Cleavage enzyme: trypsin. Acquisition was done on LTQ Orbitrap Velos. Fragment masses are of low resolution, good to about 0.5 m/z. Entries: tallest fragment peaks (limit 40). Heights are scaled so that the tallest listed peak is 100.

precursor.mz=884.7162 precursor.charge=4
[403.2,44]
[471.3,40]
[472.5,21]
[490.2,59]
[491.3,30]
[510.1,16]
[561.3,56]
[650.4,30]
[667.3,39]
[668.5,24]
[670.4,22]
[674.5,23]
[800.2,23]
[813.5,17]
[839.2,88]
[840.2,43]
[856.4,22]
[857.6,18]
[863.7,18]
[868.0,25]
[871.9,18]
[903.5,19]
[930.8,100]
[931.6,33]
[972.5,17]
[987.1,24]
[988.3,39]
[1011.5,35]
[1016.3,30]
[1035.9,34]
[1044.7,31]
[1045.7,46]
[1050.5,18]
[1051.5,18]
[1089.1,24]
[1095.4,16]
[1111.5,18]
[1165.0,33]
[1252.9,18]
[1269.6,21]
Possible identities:
- DQLNPVPAM[Oxidation]LLGALNLTPIEVAQAFQTIASGGNR: 90%
PTMs: oxidation on M9
Monoisotopic mass: 3534.8505 Da
Precursor mass error: -4.2 ppm
Matched intensity: 46%
Bond coverage: 11 of 33
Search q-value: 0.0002
Precursor neutral mass: 3534.836 Da
Residues whose order the peaks leave open: D1-N4, P5-V6, P7-L11, G12-N15, T17-A24, Q26-T27, G31-R34
Marked peaks:
[403.2,44] [y4]
[471.3,40] [b4]
[472.5,21] [n/a]
[490.2,59] [y5]
[491.3,30] [n/a]
[510.1,16] [n/a]
[561.3,56] [y6]
[650.4,30] [b6-NH3]
[667.3,39] [b6]
[668.5,24] [n/a]
[670.4,22] [n/a]
[674.5,23] [y7]
[800.2,23] [n/a]
[813.5,17] [n/a]
[839.2,88] [b16++]
[840.2,43] [n/a]
[856.4,22] [n/a]
[857.6,18] [n/a]
[863.7,18] [n/a]
[868.0,25] [n/a]
[871.9,18] [n/a]
[903.5,19] [y9]
[930.8,100] [y18++]
[931.6,33] [n/a]
[972.5,17] [n/a]
[987.1,24] [y19++]
[988.3,39] [n/a]
[1011.5,35] [n/a]
[1016.3,30] [n/a]
[1035.9,34] [n/a]
[1044.7,31] [n/a]
[1045.7,46] [n/a]
[1050.5,18] [y10]
[1051.5,18] [n/a]
[1089.1,24] [n/a]
[1095.4,16] [n/a]
[1111.5,18] [n/a]
[1165.0,33] [y23++]
[1252.9,18] [n/a]
[1269.6,21] [n/a]